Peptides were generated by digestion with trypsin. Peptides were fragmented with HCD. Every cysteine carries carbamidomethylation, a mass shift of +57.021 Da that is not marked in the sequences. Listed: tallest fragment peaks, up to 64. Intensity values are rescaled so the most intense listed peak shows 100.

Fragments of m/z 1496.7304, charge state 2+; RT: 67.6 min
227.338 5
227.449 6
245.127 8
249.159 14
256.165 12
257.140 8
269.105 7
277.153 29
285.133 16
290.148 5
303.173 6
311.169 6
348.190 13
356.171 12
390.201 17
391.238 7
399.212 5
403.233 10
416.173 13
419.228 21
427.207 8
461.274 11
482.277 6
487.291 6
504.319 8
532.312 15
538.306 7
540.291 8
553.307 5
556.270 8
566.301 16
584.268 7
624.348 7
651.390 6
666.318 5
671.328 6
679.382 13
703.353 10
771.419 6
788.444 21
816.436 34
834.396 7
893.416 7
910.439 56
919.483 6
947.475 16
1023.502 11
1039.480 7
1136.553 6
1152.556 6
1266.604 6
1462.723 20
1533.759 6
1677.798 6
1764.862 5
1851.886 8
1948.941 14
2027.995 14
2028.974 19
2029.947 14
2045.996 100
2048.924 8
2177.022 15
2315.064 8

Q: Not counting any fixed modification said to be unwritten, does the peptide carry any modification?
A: Modifications to report: none.

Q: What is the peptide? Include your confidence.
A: LYIAAFHMPPSSGSAPVNLEPFFESAGR
Probability: 98%

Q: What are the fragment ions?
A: int(PF) at 245.13, a2 at 249.16, int(IAA) at 256.17, int(FH-CO) at 257.14, int(HM) at 269.11, b2 at 277.15, int(FH) at 285.13, int(AAF) at 290.15, y3 at 303.17, int(PVN) at 311.17, int(YIA) at 348.19, int(AFH) at 356.17, int(IAAF) at 403.23, int(FHM) at 416.17, int(YIAA) at 419.23, int(AAFH) at 427.21, b4 at 461.27, a5 at 504.32, b5 at 532.31, y6 at 666.32, b6 at 679.38, a7 at 788.44, b7 at 816.44, y8-NH3 at 893.42, y8 at 910.44, a8 at 919.48, b8 at 947.48, y20++ at 1023.50, y9 at 1039.48, y10 at 1152.56, y11 at 1266.60, y13 at 1462.72, y14 at 1533.76, y16 at 1677.80, y17 at 1764.86, y18 at 1851.89, y19 at 1948.94, y20-H2O at 2028.00, y20-NH3 at 2028.97, y20 at 2046.00, y21 at 2177.02

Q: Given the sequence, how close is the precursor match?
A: That is an error of -4.2 ppm, since the calculated m/z is 1496.7367.

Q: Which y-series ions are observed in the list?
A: y3, y6, y8, y9, y10, y11, y13, y14, y16, y17, y18, y19, y20 and y21.